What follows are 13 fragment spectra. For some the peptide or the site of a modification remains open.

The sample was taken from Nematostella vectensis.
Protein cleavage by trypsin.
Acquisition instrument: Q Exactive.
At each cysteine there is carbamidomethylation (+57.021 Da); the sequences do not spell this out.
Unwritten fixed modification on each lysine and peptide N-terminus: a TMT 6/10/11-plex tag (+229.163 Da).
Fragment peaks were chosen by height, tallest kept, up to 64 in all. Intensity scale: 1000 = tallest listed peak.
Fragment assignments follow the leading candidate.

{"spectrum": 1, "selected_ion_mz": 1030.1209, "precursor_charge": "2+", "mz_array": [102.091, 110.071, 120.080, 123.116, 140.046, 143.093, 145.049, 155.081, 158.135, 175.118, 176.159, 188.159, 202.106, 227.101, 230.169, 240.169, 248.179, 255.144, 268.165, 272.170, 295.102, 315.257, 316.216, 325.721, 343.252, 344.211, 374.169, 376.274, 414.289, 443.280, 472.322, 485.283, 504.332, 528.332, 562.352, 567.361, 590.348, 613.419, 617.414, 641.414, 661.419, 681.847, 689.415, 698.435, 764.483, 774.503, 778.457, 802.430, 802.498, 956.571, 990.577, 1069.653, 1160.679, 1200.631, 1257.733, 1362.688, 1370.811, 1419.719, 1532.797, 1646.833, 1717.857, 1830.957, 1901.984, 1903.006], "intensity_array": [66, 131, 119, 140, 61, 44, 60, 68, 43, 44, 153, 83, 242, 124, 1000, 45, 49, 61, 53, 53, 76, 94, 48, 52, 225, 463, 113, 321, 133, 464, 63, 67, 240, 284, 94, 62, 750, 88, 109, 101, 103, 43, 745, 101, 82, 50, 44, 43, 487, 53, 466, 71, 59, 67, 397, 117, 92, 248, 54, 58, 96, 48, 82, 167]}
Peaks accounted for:
- y1, 376.274
- y2, 504.332
- y3, 617.414
- y4, 764.483
- y6, 990.577
- y8, 1160.679
- y9, 1257.733
- y10, 1370.811
- b1, 344.211
- b2, 443.280
- b3, 590.348
- b4, 689.415
- b5, 802.498
- b7, 956.571
- b8, 1069.653
- a1, 316.216
- a3, 562.352
- a4, 661.419
- a5, 774.503
- int(PG), 155.081
- int(PE), 227.101
- int(LPG), 268.165
- int(PEF), 374.169
- immonium F, 120.080
- intact tag, 230.169
What it could be:
  NVFVLPGIPEFIQK (secure)
Cleavages seen: 12 of 13; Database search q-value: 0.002; Organism: Nematostella vectensis

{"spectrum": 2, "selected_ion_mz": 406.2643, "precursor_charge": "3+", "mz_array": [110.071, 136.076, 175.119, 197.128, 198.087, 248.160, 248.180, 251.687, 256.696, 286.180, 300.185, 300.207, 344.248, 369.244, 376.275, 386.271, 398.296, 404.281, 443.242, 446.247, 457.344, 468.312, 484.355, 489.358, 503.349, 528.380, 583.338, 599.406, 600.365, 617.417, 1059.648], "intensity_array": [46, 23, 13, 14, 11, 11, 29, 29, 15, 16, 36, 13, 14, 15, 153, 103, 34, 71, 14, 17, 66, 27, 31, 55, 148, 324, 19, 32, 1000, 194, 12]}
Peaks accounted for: none
What it could be: no peptide assigned

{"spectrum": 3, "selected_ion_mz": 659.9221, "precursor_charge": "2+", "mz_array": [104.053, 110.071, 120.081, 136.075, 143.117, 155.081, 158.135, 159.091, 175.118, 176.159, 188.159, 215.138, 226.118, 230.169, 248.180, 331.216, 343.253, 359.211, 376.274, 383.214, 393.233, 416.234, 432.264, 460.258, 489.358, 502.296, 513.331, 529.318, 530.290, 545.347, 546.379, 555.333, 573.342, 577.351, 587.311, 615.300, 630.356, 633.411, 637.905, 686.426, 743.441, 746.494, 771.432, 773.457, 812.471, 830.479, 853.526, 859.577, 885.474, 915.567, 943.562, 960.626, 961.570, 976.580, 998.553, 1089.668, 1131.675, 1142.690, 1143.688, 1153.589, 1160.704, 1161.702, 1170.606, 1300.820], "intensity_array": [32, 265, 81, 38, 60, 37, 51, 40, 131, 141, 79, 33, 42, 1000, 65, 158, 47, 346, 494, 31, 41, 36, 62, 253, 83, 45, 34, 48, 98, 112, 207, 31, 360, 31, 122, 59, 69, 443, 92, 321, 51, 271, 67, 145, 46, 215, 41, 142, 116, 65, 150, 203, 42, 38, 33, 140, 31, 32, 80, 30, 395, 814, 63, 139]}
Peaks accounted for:
- y1, 376.274
- y2, 489.358
- y5, 746.494
- y7, 976.580
- b1, 343.253
- b3, 573.342
- b5, 743.441
- b6, 830.479
- b7, 943.562
- b3-H2O, 555.333
- b6-H2O, 812.471
- a3, 545.347
- a7, 915.567
- intact tag, 230.169
What it could be:
  LTEGLSLK (uncertain)
  DALTLSIK (outside chance)
  LTGELSLK (outside chance)

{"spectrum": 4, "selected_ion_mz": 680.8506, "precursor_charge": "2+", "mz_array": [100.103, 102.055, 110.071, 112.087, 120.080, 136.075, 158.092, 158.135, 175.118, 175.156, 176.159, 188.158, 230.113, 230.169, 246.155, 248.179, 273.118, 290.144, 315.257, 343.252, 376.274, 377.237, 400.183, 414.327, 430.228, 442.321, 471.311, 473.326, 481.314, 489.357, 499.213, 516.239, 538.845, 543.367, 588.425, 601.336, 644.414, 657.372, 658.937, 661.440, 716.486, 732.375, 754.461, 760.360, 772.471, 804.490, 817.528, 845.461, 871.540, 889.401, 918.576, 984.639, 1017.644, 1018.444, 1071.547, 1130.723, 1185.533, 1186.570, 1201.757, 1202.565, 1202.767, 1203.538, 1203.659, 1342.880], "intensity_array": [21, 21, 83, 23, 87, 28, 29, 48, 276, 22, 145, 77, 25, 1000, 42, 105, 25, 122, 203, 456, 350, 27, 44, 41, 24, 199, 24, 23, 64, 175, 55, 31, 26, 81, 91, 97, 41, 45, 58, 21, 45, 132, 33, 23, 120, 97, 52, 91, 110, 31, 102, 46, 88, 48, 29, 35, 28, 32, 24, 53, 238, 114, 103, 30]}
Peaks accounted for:
- y1, 175.118
- y2, 290.144
- y4, 516.239
- y6, 760.360
- y7, 889.401
- y8, 1018.444
- b1, 343.252
- b3, 601.336
- b4, 732.375
- b5, 845.461
- b7, 1071.547
- b8, 1186.570
- y1-NH3, 158.092
- y2-NH3, 273.118
- y4-NH3, 499.213
- a1, 315.257
- immonium E, 102.055
- immonium R-NH3, 112.087
- intact tag, 230.169
What it could be:
  IEEMLPEDR (probable)
Cleavages seen: 7 of 8; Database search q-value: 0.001; Organism: Nematostella vectensis

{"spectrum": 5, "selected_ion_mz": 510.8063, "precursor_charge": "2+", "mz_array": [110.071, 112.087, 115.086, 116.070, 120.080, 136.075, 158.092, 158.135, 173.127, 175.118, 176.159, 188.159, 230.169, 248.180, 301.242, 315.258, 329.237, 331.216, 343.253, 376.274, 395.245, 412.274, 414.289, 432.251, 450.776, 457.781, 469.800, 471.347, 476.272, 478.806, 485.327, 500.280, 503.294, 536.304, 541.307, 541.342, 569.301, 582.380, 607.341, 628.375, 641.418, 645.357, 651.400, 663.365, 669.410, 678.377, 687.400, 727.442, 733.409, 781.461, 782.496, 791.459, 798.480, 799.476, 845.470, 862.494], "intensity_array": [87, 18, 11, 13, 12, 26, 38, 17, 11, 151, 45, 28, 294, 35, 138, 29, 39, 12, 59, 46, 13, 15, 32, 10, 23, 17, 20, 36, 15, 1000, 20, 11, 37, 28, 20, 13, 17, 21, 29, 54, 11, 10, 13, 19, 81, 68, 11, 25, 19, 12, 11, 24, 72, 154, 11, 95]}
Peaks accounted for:
- y1, 175.118
- y4, 432.251
- b1, 329.237
- b2, 476.272
- b5, 733.409
- y1-NH3, 158.092
- y6-CH4SO, 628.375
- b2-CH4SO, 412.274
- b4-CH4SO, 582.380
- b5-CH4SO, 669.410
- b6-CH4SO, 782.496
- a1, 301.242
- parent-CH4SO++, 478.806
- immonium R-NH3, 112.087
- intact tag, 230.169
What it could be:
  VM[Oxidation]IGSIR (favoured)

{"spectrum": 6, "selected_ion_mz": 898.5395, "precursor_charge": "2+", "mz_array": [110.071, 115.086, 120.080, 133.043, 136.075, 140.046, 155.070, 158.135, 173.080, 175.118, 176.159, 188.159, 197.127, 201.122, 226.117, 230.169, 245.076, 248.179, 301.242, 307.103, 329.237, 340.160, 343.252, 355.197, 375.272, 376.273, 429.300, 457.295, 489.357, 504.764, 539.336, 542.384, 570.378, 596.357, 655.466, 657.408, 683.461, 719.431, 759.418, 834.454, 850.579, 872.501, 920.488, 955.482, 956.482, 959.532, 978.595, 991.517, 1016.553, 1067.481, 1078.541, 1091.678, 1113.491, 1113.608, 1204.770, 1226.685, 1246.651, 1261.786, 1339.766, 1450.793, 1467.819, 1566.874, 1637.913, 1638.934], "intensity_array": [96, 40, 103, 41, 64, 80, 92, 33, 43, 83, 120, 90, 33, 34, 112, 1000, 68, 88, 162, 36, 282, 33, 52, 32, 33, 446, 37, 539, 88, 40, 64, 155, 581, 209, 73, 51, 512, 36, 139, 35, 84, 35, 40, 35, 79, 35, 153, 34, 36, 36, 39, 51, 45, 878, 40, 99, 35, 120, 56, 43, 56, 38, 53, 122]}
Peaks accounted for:
- y1, 376.273
- y2, 539.336
- y3, 596.357
- y4, 759.418
- y5, 872.501
- y6, 959.532
- y7, 1016.553
- y8, 1113.608
- y9, 1226.685
- y10, 1339.766
- y11, 1467.819
- b1, 329.237
- b2, 457.295
- b3, 570.378
- b4, 683.461
- y11-NH3, 1450.793
- a1, 301.242
- a2, 429.300
- a3, 542.384
- a4, 655.466
- int(SL), 201.122
- int(IPGS), 355.197
- immonium Y, 136.075
- intact tag, 230.169
What it could be:
  VQIIPGSLYGYK (secure)
Cleavages seen: 11 of 11; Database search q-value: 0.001; Organism: Nematostella vectensis

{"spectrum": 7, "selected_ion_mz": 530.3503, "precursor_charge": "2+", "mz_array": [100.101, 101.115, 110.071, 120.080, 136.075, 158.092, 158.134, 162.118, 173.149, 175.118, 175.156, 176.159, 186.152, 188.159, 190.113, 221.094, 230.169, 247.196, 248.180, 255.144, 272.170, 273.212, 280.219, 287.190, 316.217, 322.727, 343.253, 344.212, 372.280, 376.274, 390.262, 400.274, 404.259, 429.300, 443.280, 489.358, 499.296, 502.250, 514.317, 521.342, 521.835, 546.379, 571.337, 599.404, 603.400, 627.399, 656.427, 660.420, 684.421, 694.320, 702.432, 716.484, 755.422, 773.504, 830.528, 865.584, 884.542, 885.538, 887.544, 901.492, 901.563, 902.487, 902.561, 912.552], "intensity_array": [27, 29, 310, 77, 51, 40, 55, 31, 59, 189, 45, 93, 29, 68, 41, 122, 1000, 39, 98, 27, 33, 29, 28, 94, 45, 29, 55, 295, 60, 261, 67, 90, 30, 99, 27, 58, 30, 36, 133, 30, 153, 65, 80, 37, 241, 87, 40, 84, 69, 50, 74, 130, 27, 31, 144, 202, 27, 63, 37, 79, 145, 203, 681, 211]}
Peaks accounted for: none
What it could be: unassigned

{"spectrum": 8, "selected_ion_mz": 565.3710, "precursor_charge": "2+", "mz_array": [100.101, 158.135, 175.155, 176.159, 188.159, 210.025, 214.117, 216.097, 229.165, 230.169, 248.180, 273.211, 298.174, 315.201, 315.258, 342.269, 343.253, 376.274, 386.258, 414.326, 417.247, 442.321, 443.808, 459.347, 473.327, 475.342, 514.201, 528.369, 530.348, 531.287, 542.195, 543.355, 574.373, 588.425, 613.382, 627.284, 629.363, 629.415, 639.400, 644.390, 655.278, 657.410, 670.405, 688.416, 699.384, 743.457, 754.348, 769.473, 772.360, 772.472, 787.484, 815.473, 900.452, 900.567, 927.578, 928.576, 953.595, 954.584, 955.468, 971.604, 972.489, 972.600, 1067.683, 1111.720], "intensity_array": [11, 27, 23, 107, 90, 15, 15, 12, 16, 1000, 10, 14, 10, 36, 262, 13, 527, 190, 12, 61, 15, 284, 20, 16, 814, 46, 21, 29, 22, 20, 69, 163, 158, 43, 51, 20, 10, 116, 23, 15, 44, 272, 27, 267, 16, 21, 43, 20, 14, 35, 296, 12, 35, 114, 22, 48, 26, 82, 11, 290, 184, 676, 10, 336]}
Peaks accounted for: none
What it could be: unassigned

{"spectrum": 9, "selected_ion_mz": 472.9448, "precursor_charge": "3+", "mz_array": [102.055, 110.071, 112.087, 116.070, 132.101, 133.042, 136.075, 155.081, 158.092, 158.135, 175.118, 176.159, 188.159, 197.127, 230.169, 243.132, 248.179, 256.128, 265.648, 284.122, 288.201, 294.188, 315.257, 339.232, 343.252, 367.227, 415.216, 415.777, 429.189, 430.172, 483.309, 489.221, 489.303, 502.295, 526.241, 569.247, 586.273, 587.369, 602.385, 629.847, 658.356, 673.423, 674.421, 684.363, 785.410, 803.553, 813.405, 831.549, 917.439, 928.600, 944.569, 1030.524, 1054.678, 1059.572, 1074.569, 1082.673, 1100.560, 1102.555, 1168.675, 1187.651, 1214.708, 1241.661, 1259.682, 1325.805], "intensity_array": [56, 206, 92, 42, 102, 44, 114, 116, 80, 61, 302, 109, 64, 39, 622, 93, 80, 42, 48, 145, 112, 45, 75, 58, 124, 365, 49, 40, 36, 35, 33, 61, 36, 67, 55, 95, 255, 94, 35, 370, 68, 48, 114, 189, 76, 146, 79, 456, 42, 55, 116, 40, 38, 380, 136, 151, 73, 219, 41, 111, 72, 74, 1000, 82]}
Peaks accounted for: none
What it could be: unknown

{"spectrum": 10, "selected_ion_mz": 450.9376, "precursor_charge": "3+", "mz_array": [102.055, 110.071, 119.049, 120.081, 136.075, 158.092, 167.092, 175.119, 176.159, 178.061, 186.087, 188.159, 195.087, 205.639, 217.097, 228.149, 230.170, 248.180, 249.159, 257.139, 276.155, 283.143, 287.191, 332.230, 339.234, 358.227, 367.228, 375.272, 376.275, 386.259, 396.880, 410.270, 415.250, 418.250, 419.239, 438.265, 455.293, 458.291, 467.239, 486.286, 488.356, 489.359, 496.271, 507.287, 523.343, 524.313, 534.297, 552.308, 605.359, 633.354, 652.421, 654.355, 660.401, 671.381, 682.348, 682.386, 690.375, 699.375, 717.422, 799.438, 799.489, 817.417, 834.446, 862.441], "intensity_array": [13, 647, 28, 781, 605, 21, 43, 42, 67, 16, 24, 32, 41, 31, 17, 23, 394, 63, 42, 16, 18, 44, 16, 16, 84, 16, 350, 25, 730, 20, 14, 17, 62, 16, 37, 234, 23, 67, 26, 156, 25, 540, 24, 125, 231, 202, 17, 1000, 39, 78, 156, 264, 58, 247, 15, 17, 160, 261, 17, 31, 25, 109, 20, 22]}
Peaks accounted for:
- y1, 376.275
- y2, 489.359
- y3, 652.421
- y4, 799.489
- b1, 367.228
- b2, 438.265
- b3, 552.308
- b4, 699.375
- b5, 862.441
- b3-H2O, 534.297
- b4-NH3, 682.348
- a1, 339.234
- a2, 410.270
- a3, 524.313
- a4, 671.381
- a5, 834.446
- int(AN-CO), 158.092
- int(AN), 186.087
- immonium H, 110.071
- immonium F, 120.081
- immonium Y, 136.075
- intact tag, 230.170
What it could be:
  HANFYIK (probable)
Cleavages seen: 6 of 6; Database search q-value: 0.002; Organism: Nematostella vectensis

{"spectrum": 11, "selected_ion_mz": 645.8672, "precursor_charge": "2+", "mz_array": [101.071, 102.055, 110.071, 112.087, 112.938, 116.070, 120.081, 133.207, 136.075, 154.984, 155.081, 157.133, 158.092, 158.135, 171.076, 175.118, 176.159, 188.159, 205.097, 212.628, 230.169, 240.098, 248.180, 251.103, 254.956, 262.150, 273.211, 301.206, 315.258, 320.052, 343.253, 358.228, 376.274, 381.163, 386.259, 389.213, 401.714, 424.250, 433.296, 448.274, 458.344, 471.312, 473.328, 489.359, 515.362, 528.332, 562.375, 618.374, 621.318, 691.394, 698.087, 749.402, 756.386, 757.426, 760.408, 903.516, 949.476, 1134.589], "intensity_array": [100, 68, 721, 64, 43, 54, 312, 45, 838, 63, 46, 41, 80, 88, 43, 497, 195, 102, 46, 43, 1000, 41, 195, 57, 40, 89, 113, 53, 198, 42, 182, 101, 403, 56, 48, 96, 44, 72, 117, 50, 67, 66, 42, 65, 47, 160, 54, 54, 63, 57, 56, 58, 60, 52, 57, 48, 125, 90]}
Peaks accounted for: none
What it could be: no peptide assigned

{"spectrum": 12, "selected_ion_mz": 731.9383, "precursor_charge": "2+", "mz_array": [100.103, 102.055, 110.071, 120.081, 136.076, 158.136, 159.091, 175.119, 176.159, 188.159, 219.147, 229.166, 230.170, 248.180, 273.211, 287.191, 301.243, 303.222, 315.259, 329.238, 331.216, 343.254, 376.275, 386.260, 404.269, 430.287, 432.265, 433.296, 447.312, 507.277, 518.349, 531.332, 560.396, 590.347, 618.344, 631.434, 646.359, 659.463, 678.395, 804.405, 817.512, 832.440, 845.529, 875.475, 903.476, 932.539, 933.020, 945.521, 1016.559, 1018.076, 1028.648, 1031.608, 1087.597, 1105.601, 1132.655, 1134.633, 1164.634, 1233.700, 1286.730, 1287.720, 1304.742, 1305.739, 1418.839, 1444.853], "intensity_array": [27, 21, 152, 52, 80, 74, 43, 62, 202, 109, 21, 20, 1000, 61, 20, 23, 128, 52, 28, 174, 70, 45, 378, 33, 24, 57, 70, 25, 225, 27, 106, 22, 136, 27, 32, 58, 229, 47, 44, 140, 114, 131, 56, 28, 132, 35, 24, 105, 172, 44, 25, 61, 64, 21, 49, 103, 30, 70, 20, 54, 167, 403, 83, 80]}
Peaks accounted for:
- y1, 376.275
- y2, 447.312
- y3, 518.349
- y4, 631.434
- y5, 817.512
- y6, 932.539
- y8, 1134.633
- b1, 329.238
- b2, 430.287
- b3, 531.332
- b4, 646.359
- b5, 832.440
- b6, 945.521
- b7, 1016.559
- b8, 1087.597
- a1, 301.243
- immonium W, 159.091
- intact tag, 230.170
What it could be:
  VTTDWLAAK (secure)
Cleavages seen: 8 of 8; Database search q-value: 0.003; Organism: Nematostella vectensis

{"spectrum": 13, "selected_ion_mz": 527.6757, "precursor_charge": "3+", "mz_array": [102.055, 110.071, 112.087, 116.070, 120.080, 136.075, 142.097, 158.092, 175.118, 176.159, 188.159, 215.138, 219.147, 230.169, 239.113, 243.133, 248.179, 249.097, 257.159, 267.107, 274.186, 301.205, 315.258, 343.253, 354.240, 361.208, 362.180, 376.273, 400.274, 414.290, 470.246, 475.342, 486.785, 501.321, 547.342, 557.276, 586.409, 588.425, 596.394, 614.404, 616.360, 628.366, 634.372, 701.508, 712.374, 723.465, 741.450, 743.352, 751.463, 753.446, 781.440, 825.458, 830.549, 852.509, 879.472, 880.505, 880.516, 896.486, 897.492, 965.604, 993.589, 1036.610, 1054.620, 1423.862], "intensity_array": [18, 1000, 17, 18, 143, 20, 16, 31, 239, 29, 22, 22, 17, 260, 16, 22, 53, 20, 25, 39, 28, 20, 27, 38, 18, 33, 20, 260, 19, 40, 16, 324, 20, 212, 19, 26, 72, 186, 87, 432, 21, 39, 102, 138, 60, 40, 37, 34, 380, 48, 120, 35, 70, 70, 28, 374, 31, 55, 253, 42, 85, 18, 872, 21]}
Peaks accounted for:
- y1, 376.273
- y2, 475.342
- y3, 588.425
- y4, 701.508
- y5, 830.549
- b1, 301.205
- b2, 414.290
- b3, 501.321
- b4, 614.404
- b5, 751.463
- b6, 880.505
- b7, 993.589
- b4-H2O, 596.394
- a4, 586.409
- a5, 723.465
- a6, 852.509
- int(EL-CO), 215.138
- int(HE-CO), 239.113
- int(EL), 243.133
- int(HE-H2O), 249.097
- int(HE), 267.107
- immonium E, 102.055
- immonium H, 110.071
- intact tag, 230.169
What it could be:
  ALSLHELIVK (secure)
Cleavages seen: 9 of 9; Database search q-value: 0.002; Organism: Nematostella vectensis